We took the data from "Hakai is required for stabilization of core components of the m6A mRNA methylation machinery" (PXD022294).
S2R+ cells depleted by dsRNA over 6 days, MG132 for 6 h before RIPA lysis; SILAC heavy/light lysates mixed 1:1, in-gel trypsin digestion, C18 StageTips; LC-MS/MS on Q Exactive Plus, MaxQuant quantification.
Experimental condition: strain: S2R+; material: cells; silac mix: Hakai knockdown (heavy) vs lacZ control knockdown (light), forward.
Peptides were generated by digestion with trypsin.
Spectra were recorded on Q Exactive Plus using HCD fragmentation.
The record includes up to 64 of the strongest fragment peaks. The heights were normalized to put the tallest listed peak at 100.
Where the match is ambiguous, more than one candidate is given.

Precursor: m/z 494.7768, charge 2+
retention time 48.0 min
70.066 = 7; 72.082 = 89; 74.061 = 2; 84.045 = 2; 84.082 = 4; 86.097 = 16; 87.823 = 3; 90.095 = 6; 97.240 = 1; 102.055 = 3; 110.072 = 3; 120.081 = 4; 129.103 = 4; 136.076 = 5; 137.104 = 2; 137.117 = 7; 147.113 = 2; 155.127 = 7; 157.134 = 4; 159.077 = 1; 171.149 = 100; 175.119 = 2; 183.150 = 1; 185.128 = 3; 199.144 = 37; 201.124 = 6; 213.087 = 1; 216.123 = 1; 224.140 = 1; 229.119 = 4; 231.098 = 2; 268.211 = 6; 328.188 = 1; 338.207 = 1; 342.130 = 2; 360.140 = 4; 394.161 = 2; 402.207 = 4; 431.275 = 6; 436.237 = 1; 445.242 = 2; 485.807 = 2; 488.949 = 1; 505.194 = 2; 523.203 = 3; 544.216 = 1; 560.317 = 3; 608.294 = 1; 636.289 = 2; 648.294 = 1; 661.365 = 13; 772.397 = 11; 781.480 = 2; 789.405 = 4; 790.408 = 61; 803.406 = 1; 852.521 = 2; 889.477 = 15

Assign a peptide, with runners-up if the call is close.
VVETEYLK[+8.0142]
ID confidence: confident, 99%

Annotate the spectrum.
155.13  y1 +K[+8.0142]
268.21  y2 +L
431.28  y3 +Y
560.32  y4 +E
661.37  y5 +T
790.41  y6 +E
889.48  y7 +V
445.24  y7^2+
199.14  b2 +VV
328.19  b3 +E
137.12  y1-18
772.40  y6-18
436.24  y7-18^2+
171.15  a2
201.12  int(VE-28)
213.09  int(ET-18)
229.12  int(VE)
231.10  int(ET)
342.13  int(ETE-18)
360.14  int(ETE)
394.16  int(TEY)
523.20  int(ETEY)
72.08  imm. V
74.06  imm. T
84.05  imm. E-18
86.10  imm. L/I
102.06  imm. E
136.08  imm. Y